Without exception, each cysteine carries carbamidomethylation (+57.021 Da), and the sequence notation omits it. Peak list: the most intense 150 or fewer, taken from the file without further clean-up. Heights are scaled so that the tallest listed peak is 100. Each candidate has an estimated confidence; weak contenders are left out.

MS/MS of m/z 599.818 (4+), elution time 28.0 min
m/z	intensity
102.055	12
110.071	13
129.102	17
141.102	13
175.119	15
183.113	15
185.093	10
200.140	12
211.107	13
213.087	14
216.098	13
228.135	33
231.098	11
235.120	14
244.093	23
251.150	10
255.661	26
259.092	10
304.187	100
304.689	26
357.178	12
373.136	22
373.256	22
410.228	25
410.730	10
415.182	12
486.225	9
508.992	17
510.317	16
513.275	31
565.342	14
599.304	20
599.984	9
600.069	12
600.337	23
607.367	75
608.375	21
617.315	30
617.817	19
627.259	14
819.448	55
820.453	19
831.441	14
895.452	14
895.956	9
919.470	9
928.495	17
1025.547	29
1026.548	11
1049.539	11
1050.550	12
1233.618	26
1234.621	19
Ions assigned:
mz,ion
102.06,E immonium
110.07,H immonium
175.12,y(1)
185.09,int. PS
200.14,a(2)
211.11,b(2)-NH3
213.09,int. PD
216.10,int. NE-CO
228.14,b(2)
231.10,int. TE
235.12,int. PH
244.09,int. NE
251.15,int. HL
255.66,y(4)^2+
259.09,int. EE
304.19,y(5)^2+
304.69,y(5)^2+ isotope
357.18,b(3)
373.14,int. NEE
373.26,y(3)
410.23,y(7)^2+
410.73,y(7)^2+ isotope
415.18,int. PSTE
510.32,y(4)
607.37,y(5)
608.38,y(5) isotope
617.32,y(11)^2+
617.82,y(11)^2+ isotope
627.26,int. PSTEPD
819.45,y(7)
820.45,y(7) isotope
895.45,b(16)^2+
895.96,b(16)^2+ isotope
1049.54,y(9)
1050.55,b(9)
1233.62,y(11)
1234.62,y(11) isotope
Putative peptide: INEEISVKHLPSTEPDPHVVR (high)
PTMs: none; Elemental formula: C105H170N30O34; Calculated monoisotopic mass: 2395.2496 Da; Share of listed intensity explained: 75%; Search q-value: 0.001; Protein: Heterogeneous nuclear ribonucleoprotein U-like protein 1 (HNRNPUL1, Q9BUJ2); Taxon: Homo sapiens; Measured neutral mass: 2395.243 Da; Stretches of unproven order: I1-N2, E4-H9, P11-S12, T13-E14, P15-D16

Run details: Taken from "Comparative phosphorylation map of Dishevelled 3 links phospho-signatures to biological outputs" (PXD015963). Organism: Homo sapiens. Conditions of this sample: strain: HEK293T; material: cells, anti-FLAG immunoprecipitate (DVL3 gel band); genotype: FLAG-DVL3 overexpression; treatment: CK2α co-expression; extract: unenriched digest. Digested with trypsin. Mass spectrometer LTQ Orbitrap Elite, fragmentation HCD.